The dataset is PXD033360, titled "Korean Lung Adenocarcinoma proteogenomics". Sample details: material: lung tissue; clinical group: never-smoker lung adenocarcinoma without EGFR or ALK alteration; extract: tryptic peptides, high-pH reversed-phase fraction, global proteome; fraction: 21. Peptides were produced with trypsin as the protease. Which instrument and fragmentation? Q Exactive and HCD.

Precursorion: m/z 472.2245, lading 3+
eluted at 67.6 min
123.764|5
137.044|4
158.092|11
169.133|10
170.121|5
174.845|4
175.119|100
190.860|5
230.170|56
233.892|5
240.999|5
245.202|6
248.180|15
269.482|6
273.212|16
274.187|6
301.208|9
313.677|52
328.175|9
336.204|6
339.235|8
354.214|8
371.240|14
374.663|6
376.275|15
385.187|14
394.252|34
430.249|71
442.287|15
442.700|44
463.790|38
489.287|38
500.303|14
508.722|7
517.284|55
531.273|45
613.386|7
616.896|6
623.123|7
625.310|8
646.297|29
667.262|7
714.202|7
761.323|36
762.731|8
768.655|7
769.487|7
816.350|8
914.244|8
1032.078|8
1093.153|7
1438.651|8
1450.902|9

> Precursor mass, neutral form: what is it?
By the relation M = (m/z − 1.00728) × 3, M is 1413.652 Da.

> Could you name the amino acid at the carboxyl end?
R, arginine.

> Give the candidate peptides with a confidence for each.
- (tmt)-AESHN(deam)DC(cam)PVR [99%]

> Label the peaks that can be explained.
158.09 (y1-NH3), 175.12 (y1), 230.17 (cleaved tag), 273.21 (a1), 274.19 (y2), 301.21 (b1), 354.21 (y3-NH3), 371.24 (y3), 385.19 (b5²⁺), 430.25 (b2), 442.70 (b6²⁺), 489.29 (a3), 517.28 (b3), 531.27 (y4), 646.30 (y5), 761.32 (y6)

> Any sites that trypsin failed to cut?
No, none.

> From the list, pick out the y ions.
y1, y2, y3, y4, y5 and y6.

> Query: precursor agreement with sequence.
The theoretical m/z is 472.2243, which gives an error of +0.5 ppm.